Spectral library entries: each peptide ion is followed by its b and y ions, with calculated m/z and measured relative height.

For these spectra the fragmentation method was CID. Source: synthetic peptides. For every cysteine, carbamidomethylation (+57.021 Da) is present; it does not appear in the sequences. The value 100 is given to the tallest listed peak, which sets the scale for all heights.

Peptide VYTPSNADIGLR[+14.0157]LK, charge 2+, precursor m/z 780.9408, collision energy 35
263.139 3 b2
364.187 7 b3
430.314 3 y3
507.309 6 y9^2
543.398 2 y4
548.271 1 b5
550.825 3 y10^2
599.351 100 y11^2
600.419 25 y5
649.875 55 y12^2
651.346 5 b12^2
707.888 7 b13^2
713.503 30 y6
731.407 8 y13^2
733.352 3 b7
828.530 9 y7
848.378 14 b8
899.567 7 y8
961.463 2 b9
1013.610 2 y9
1100.642 4 y10
1131.568 2 b11
1197.695 31 y11
1298.743 6 y12
1414.769 4 b13

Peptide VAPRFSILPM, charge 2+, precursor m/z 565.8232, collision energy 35
247.111 58 y2
360.195 11 y3
424.267 1 b4
442.771 2 b8^2
480.770 33 y8^2
491.298 12 b9^2
516.289 2 y9^2
771.451 16 b7
884.535 100 b8
960.534 7 y8

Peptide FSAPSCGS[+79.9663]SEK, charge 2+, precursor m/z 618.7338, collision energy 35
235.108 9 b2
276.155 5 y2
294.107 3 y5^2
306.145 16 b3
363.187 6 y3
374.123 6 y6^2
403.198 2 b4
417.639 18 y7^2
466.165 70 y8^2
490.230 6 b5
501.684 71 y9^2
545.200 10 y10^2
587.207 62 y5
650.260 1 b6
834.270 24 y7
874.280 2 b8
931.323 100 y8
1002.360 13 y9
1089.392 5 y10
1090.355 5 b10

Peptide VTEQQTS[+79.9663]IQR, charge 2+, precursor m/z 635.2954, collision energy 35
201.123 1 b2
303.178 13 y2
330.166 2 b3
416.262 6 y3
458.225 6 b4
470.716 7 y7^2
535.237 18 y8^2
583.260 23 y4
586.283 100 b5
684.308 23 y5
687.331 7 b6
812.366 2 y6
940.425 3 y7
1069.467 6 y8
1095.472 5 b9

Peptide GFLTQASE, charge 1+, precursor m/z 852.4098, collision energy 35
318.181 5 b3
419.229 10 b4
434.188 13 y4
535.236 26 y5
547.287 26 b5
618.325 100 b6
648.320 17 y6
705.357 83 b7
795.388 2 y7

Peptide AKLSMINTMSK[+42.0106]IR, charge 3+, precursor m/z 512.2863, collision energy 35
157.115 4 b3^2
175.119 17 y1
200.139 9 b2
200.631 8 b4^2
229.658 3 y3^2
266.152 19 b5^2
273.174 6 y4^2
288.203 16 y2
313.223 3 b3
322.694 43 b6^2
338.694 9 y5^2
379.715 16 b7^2
389.218 11 y6^2
400.255 3 b4
430.239 12 b8^2
446.239 44 y7^2
458.309 22 y3
495.759 45 b9^2
502.781 59 y8^2
531.296 59 b5
539.275 16 b10^2
545.341 100 y4
568.302 4 y9^2
611.818 2 y10^2
624.328 13 b11^2
644.380 26 b6
668.360 6 y11^2
676.381 19 y5
680.870 18 b12^2
732.407 3 y12^2
758.423 9 b7
777.429 5 y6
859.471 8 b8
891.472 37 y7
990.511 4 b9
1004.556 8 y8

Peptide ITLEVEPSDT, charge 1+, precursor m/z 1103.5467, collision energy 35
419.177 27 y4
457.266 8 b4
548.220 17 y5
556.334 13 b5
647.288 9 y6
685.377 100 b6
776.331 7 y7
782.429 5 b7
869.461 7 b8
889.415 19 y8
984.488 64 b9

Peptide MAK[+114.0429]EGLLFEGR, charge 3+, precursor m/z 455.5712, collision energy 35
175.119 2 y1
203.085 4 b2
232.140 12 y2
254.629 20 y4^2
311.171 39 y5^2
316.147 1 b5^2
361.183 29 y3
367.713 2 y6^2
372.689 18 b6^2
396.224 2 y7^2
429.231 69 b7^2
445.223 3 b3
502.765 11 b8^2
508.251 100 y4
567.287 4 b9^2
574.265 4 b4
581.814 23 y9^2
595.797 3 b10^2
617.333 18 y10^2
621.336 20 y5
631.287 2 b5
744.371 22 b6
857.455 10 b7

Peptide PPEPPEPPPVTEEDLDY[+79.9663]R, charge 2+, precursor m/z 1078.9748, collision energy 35
324.155 10 b3
418.149 41 y2
421.208 3 b4
518.261 3 b5
533.176 3 y3
646.260 23 y4
647.304 82 b6
658.774 2 y10^2
707.300 4 y11^2
744.356 5 b7
755.827 23 y12^2
761.287 9 y5
820.348 2 y13^2
841.409 3 b8
868.874 9 y14^2
890.329 5 y6
917.401 100 y15^2
938.462 1 b9
981.922 4 y16^2
1019.372 4 y7
1030.448 64 y17^2
1037.530 13 b10
1120.419 13 y8
1138.578 2 b11
1219.488 4 y9
1267.620 8 b12
1316.541 15 y10
1396.663 8 b13
1413.593 33 y11
1510.646 88 y12
1511.690 82 b14
1624.774 3 b15
1639.689 3 y13
1736.741 10 y14
1739.801 24 b16
1833.794 10 y15
1982.831 1 b17